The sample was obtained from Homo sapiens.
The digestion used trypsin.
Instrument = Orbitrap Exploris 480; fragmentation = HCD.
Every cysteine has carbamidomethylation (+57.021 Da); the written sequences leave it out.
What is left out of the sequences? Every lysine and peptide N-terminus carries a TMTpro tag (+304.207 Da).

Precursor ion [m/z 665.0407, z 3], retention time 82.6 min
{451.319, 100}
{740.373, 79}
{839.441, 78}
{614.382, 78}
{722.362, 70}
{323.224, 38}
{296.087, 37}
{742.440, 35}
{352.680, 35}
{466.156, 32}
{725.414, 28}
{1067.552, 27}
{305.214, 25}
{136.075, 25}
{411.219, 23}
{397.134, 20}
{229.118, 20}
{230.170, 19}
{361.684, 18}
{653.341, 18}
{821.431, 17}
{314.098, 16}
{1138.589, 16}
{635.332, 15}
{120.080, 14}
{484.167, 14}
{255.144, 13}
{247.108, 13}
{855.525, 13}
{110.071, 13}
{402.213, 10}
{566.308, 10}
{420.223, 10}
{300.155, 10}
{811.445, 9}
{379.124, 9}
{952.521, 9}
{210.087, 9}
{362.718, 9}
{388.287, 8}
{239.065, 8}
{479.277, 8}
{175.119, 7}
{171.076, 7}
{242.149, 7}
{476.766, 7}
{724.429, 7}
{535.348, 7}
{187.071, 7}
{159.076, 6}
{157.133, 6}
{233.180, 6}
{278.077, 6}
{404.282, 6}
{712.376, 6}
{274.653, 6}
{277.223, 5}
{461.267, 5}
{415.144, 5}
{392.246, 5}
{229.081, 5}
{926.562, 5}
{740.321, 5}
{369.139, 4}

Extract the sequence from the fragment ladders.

Precursor at m/z 665.0407 and 3+, hence neutral mass 1992.100 Da.

y ions read from the C-terminal end; the starting point is water plus a proton (19.018):
y1 451.319: +432.301 = K(+304.21)
y2 614.382: +163.063 = Y
y3 742.440: +128.058 = Q
y4 855.525: +113.085 = L/I
y5 926.562: +71.037 = A
Intact peptide (MH+) less the final y ion: 1066.55 = an unassigned stretch

The b series is read from the N-terminus and starts from a proton (1.007):
b1 392.246: +391.239 = S with the terminal +304.21
b2 479.277: +87.031 = S
b3 566.308: +87.031 = S
b4 653.341: +87.033 = S
b5 740.373: +87.032 = S
b6 839.441: +99.068 = V
b7 952.521: +113.080 = L/I
b8 1067.552: +115.031 = D
b9 1138.589: +71.037 = A

The peptide matched here is SSSSSVIDALQYK; its mass is calculated as 1992.102 Da. The steps do not tell L from I, so the letters chosen there are not shown by the ladders.

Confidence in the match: 99%
Annotation: 451.319 is y1, 740.373 is b5, 839.441 is b6, 614.382 is y2, 722.362 is b5-H2O, 742.440 is y3, 725.414 is y3-NH3, 1067.552 is b8, 305.214 is whole tag, 136.075 is Imm-Y, 229.118 is int. ID, 653.341 is b4, 821.431 is b6-H2O, 1138.589 is b9, 635.332 is b4-H2O, 855.525 is y4, 566.308 is b3, 300.155 is int. IDA, 811.445 is a6, 952.521 is b7, 479.277 is b2, 242.149 is int. LQ, 724.429 is y3-H2O, 187.071 is int. DA, 159.076 is int. DA-CO, 712.376 is a5, 461.267 is b2-H2O, 392.246 is b1, 926.562 is y5